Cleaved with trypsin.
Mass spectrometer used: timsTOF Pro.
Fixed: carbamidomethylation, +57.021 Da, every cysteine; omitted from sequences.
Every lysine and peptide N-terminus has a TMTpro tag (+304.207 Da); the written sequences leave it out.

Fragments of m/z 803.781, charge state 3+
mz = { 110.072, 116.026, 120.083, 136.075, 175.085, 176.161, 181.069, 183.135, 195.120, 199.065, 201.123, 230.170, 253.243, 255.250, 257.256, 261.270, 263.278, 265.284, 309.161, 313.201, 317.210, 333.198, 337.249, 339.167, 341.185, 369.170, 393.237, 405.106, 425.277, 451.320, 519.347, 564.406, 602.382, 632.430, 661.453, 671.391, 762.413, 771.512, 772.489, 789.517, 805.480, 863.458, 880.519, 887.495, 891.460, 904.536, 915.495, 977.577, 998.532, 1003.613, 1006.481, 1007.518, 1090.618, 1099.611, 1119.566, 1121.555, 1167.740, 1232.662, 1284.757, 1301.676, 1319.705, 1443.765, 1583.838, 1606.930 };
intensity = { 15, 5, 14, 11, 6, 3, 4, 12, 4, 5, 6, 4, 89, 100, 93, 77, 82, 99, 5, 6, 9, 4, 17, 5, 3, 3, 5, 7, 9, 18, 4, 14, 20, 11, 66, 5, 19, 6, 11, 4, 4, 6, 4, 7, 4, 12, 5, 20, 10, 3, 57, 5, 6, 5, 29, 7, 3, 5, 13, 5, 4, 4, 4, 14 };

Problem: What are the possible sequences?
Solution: PSLCEDLLSSVDQPLK
Confidence: 0.99

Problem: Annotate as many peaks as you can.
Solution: internal-CED at 405.11; y1 at 451.32; y2 at 564.41; b3 at 602.38; y3 at 661.45; b4 at 762.41; y4-NH3 at 772.49; y4 at 789.52; a5 at 863.46; b5 at 891.46; y5 at 904.54; y6 at 1003.61; b6 at 1006.48; b7 at 1119.57; b8 at 1232.66; b9-H2O at 1301.68; b9 at 1319.71

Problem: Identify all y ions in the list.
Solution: y1, y2, y3, y4, y5 and y6.

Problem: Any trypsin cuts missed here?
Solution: None.

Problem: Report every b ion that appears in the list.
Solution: b3, b4, b5, b6, b7, b8 and b9.